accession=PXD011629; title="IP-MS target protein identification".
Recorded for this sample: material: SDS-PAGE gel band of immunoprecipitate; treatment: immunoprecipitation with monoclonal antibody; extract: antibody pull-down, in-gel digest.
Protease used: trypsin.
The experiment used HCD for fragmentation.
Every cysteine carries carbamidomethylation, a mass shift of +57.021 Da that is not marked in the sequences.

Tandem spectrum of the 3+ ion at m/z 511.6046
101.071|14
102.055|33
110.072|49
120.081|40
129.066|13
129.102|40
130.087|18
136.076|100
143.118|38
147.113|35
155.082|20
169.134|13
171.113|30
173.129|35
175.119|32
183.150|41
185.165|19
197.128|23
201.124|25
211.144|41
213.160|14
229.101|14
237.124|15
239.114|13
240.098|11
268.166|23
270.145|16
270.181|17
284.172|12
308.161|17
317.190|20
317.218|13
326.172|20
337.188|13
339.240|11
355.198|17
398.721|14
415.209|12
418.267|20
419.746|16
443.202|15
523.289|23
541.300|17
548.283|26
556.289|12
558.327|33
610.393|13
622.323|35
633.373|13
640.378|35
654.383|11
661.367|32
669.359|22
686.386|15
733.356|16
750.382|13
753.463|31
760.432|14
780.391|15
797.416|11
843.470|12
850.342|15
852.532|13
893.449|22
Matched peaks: 147.113 (y1 +K); 317.218 (y3 +GL); 418.267 (y4 +T); 622.323 (y6 +GM[Oxidation]); 750.382 (y7 +Q); 197.128 (b2 +VP); 541.300 (b6); 654.383 (b7 +I); 129.102 (y1-18); 130.087 (y1-17); 201.124 (y4-17^2+); 558.327 (y6-64); 686.386 (y7-64); 733.356 (y7-17); 523.289 (b6-18); 169.134 (a2); 268.166 (internal PGI); 355.198 (internal PGIS); 101.071 (Q immonium); 102.055 (E immonium)
Top hit: VPGISSIEQGM[Oxidation]TGLK - near certain
Modified residues: oxidation on M11
Calculated monoisotopic mass: 1531.7916 Da
Error: +0.2 ppm
Share of listed intensity explained: 31%
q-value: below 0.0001
Observed mass: 1531.792 Da